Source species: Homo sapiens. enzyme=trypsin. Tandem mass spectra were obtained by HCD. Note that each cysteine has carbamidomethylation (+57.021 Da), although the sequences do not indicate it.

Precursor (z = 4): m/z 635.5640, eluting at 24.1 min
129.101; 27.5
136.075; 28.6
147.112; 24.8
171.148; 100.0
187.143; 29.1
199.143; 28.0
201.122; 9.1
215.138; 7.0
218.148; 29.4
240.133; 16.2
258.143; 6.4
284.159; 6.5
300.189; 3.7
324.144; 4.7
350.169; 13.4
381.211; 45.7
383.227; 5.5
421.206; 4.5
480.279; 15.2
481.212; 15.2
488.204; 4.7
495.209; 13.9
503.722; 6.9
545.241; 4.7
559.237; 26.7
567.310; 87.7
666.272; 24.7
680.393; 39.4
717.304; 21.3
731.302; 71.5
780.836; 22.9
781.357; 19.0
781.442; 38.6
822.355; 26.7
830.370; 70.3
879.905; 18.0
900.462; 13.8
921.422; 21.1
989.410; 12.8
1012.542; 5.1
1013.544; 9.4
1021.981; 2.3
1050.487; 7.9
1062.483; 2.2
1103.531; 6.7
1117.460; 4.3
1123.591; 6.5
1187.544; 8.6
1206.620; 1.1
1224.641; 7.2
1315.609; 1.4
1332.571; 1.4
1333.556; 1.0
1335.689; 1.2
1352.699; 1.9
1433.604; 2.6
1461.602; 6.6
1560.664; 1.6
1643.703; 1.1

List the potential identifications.
VVPCRHDWHQTGGEVTISVYAK - 99%

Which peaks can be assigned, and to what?
- 147.112: y1
- 218.148: y2
- 381.211: y3
- 480.279: y4
- 567.310: y5
- 284.159: y5²⁺
- 680.393: y6
- 781.442: y7
- 1123.591: y11
- 1224.641: y12
- 1352.699: y13
- 199.143: b2
- 1050.487: b8
- 1187.544: b9
- 1315.609: b10
- 830.370: b14²⁺
- 879.905: b15²⁺
- 129.101: y1-H2O
- 201.122: y2-NH3
- 1206.620: y12-H2O
- 921.422: b16-H2O²⁺
- 1021.981: b18-NH3²⁺
- 171.148: a2
- 187.143: int(TI-CO)
- 215.138: int(TI)
- 300.189: int(ISV)
- 324.144: int(WH)
- 350.169: int(SVY)
- 421.206: int(SVYA)
- 666.272: int(PCRHD)
- 136.075: imm(Y)

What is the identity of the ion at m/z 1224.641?
Peak at m/z 1224.641, assigned y12: the last 12 residues (TGGEVTISVYAK), charge 1+.

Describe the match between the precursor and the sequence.
By calculation the m/z is 635.5682, which means an error of -6.6 ppm.

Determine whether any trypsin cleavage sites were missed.
The chain stayed uncut after R5, which makes 1.

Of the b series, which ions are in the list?
b2, b8, b9, b10, b14 and b15.